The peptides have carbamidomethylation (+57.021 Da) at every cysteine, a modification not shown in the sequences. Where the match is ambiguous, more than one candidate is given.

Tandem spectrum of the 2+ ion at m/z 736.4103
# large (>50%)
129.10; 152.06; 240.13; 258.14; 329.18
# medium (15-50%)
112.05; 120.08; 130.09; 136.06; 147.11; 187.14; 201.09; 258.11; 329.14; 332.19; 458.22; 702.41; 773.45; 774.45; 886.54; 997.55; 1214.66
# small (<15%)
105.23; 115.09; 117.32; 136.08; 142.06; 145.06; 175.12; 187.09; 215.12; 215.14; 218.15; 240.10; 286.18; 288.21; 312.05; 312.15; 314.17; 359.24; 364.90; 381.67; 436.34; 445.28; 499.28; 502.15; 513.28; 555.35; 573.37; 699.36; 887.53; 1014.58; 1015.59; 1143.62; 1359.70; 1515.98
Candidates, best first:
#1 (+43.01)-TIAEQLAEKINAK, probability 0.99
Calculated mass: 1470.8042 Da | Share of listed intensity explained: 65% | Order taken from the database: none
Labelled peaks: {"b2-H2O": 240.13, "b3": 329.18, "b2": 258.14, "y1-H2O": 129.10, "y7": 773.45, "internal AE": 201.09, "y8": 886.54, "y1": 147.11, "y3": 332.19, "b4": 458.22, "internal AEQ": 329.14, "y11": 1214.66, "y1-NH3": 130.09, "y6": 702.41, "internal EQ": 258.11, "y4": 445.28, "internal IAE": 314.17, "y5": 573.37, "y2": 218.15, "y10": 1143.62, "internal EQ-H2O": 240.10, "y9": 1014.58, "b1": 145.06, "y9-NH3²⁺": 499.28, "b6": 699.36}

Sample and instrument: In terms of species, the sample is from Homo sapiens. Sample conditions: material: lung tissue; clinical group: adjacent non-tumor lung; method: label-free LC-MS/MS, Q Exactive, basic reversed-phase fractionation; fraction: bRPLC fraction 05. Protease for the digest: trypsin. Fragmentation type: HCD.